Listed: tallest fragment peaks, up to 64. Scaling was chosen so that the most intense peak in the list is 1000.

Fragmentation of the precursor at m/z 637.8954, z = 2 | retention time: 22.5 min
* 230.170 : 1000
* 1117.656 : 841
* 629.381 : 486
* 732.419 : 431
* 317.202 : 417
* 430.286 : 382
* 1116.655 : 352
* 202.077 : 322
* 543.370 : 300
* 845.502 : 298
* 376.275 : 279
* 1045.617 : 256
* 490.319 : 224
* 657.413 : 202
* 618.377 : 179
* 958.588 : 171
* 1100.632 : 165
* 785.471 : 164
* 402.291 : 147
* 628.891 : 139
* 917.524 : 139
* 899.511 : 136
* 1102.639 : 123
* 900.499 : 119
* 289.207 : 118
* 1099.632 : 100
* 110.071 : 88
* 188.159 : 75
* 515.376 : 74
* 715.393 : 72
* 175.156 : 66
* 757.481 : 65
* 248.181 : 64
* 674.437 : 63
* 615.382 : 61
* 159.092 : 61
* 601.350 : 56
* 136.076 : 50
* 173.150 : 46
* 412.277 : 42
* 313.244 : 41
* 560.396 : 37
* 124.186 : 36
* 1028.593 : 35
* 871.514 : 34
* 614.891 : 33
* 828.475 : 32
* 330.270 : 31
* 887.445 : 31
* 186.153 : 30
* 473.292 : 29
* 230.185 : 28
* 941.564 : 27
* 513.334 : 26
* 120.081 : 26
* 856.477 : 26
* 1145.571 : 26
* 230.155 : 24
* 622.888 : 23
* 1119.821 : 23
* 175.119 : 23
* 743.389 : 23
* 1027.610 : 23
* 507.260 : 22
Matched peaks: tag ion 230.170, a1+ 289.207, b1+ 317.202, y1+ 376.275, a2+ 402.291, b2-H2O+ 412.277, b2+ 430.286, y2-NH3+ 473.292, y2+ 490.319, a3+ 515.376, b3+ 543.370, y3-NH3+ 601.350, y3+ 618.377, parent-H2O++ 628.891, parent-NH3++ 629.381, b4+ 657.413, y4-NH3+ 715.393, y4+ 732.419, a5+ 757.481, b5+ 785.471, y5-NH3+ 828.475, y5+ 845.502, a6+ 871.514, b6+ 899.511, y6-NH3+ 941.564, y6+ 958.588
Proposed sequence: (tmt)-SLLNQNK(tmt), 0.99
PTMs: a TMT 6/10/11-plex tag on the N-terminus and a TMT 6/10/11-plex tag on K7
Precursor error: +0.2 ppm
Matched intensity: 61%
Bonds covered: 6 of 6
Neutral mass: 1273.776 Da
Residues whose order the peaks leave open: none

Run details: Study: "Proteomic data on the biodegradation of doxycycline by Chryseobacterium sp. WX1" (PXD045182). Sample: Chryseobacterium sp. P567. Sample conditions: strain: WX1; material: cells; time: 24 h; medium: doxycycline degradation medium. Proteolysis: trypsin. Peptides were fragmented with HCD and the spectra were recorded on Orbitrap Exploris 480.